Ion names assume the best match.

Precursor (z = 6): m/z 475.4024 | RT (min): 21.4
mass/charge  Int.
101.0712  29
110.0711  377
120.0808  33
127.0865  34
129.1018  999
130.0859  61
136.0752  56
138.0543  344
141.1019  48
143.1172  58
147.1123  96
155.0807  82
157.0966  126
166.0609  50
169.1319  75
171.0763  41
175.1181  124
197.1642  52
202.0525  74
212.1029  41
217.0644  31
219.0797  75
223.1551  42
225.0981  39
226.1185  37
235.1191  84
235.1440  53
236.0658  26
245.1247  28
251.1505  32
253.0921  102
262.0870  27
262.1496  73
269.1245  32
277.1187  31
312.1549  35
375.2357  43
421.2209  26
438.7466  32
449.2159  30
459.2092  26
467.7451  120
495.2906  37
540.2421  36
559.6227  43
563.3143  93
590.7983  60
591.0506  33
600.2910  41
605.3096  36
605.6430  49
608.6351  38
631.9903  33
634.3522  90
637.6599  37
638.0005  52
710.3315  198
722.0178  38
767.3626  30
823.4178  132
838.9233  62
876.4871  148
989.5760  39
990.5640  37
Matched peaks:
175.1181 y_1+ +R
262.1496 y_2+ +S
375.2357 y_3+ +I
563.3143 y_5+ +ST
634.3522 y_6+ +A
876.4871 y_8+ +GK[Carbamidomethyl]
438.7466 y_8++
989.5760 y_9+ +I
495.2906 y_9++
838.9233 y_16++
559.6227 y_16+++
605.3096 y_17+++ +H
637.6599 y_18+++ +P
157.0966 b_2+ +GV
245.1247 y_2-NH3+
129.1018 a_2+
212.1029 internal NP
219.0797 internal AM[Oxidation]
223.1551 internal HI-CO
225.0981 internal DH-CO
235.1191 internal HP
251.1505 internal HI
253.0921 internal DH
262.0870 internal M[Oxidation]N
312.1549 internal PVD
449.2159 internal PVDH
101.0712 imm Q
110.0711 imm H
605.6430 y_17+++ isotope
Leading candidate: GVAM[Oxidation]NPVDHPHGGGNHQHIGK[Carbamidomethyl]ASTISR
Confidence: weak
Observed mass: 2846.371 Da

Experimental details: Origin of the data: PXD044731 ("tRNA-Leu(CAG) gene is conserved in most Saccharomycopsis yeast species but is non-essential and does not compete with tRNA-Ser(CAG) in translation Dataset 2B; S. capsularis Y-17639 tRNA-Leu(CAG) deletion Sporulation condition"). Sample species: Saccharomycopsis capsularis. Conditions of this sample: strain: NRRL Y-17639; genotype: tRNA-Leu(CAG) deletion; material: cells; treatment: sporulation condition; medium: YM agar; time: 24 days at 25 °C. Peptides were generated by digestion with trypsin. Instrument used: Q Exactive. Fragmentation used: HCD.